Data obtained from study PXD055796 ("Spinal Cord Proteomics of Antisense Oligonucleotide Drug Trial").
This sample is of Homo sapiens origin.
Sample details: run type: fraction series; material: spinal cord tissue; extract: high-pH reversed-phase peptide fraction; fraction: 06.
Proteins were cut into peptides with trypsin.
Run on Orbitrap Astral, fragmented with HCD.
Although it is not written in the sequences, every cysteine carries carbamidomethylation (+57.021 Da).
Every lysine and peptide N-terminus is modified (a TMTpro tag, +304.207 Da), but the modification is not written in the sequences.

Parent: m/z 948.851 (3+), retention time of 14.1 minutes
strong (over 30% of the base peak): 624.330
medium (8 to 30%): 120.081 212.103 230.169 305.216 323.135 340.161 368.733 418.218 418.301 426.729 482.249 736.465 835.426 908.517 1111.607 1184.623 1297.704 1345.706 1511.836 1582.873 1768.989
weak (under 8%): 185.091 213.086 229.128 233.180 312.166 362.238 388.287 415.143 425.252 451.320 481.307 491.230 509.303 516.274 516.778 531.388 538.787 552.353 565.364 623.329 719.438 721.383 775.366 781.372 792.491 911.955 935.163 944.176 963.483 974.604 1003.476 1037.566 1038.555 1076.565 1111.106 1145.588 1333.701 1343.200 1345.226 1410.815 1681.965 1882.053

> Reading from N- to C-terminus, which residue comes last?
Lysine [K].

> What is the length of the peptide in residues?
It has 20 residues.

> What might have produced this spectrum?
GFDPNQLSVATLLFEGDREK [confident]

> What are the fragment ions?
  451.32 y1+
  736.47 y3+
  368.73 y3++
  908.52 y5+
  1037.57 y6+
  1184.62 y7+
  1297.70 y8+
  1511.84 y10+
  1582.87 y11+
  1681.97 y12+
  1768.99 y13+
  1882.05 y14+
  1111.11 y17++
  362.24 b1+
  509.30 b2+
  624.33 b3+
  721.38 b4+
  835.43 b5+
  963.48 b6+
  1076.57 b7+
  1333.70 b10+
  719.44 y3-NH3+
  1145.59 b8-H2O+
  481.31 a2+
  185.09 internal DP-CO
  212.10 internal PN
  213.09 internal DP
  340.16 internal PNQ
  120.08 imm(F)
  305.22 intact tag

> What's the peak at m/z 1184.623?
The ion observed at m/z 1184.623 is y7+. It represents the last 7 residues (FEGDREK), charge 1+.

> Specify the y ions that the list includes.
y1, y3, y5, y6, y7, y8, y10, y11, y12, y13, y14 and y17.

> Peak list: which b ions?
b1, b2, b3, b4, b5, b6, b7 and b10.

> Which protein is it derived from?
Alkyldihydroxyacetonephosphate synthase, peroxisomal (AGPS, O00116), residues 457 to 476.